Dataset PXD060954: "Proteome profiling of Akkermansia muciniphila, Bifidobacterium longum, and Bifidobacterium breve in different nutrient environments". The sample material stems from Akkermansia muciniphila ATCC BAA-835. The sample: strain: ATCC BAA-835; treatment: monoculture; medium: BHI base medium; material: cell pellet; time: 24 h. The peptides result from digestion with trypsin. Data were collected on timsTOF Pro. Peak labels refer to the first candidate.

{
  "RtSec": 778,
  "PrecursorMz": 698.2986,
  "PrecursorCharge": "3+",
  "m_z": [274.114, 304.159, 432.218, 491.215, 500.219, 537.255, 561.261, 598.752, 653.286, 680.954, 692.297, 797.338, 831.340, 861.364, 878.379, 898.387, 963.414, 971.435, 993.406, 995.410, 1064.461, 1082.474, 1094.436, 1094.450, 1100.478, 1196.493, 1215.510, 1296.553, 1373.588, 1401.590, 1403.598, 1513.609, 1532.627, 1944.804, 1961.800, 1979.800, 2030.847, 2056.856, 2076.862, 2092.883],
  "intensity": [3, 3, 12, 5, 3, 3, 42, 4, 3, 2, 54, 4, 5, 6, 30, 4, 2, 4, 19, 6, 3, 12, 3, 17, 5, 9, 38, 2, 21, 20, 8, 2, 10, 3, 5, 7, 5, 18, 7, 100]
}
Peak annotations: 304.159 [y2], 432.218 [y3], 491.215 [b10-H2O²⁺], 500.219 [b10²⁺], 561.261 [y4], 653.286 [b6], 692.297 [y5], 797.338 [b8], 831.340 [b15²⁺], 861.364 [y6-NH3], 878.379 [y6], 898.387 [b9], 993.406 [y7], 1082.474 [b11-H2O], 1094.450 [y8], 1100.478 [b11], 1215.510 [b12], 1296.553 [y10], 1373.588 [a13], 1401.590 [b13], 1532.627 [b14], 1961.800 [y17-H2O], 1979.800 [y17], 2092.883 [precursor]
Best hit: IGETHDGSTTTDWMEQER [99%]
Modified residues: none
Elemental formula: C85H129N25O35S
Precursor mass error: -3.1 ppm
Share of listed intensity explained: 84%
Bonds covered: 11 of 17
Source protein: Elongation factor G (fusA, B2UMU2)
Position in protein: 47-64
Order taken from the database: G2-D6, G7-S8, E17-R18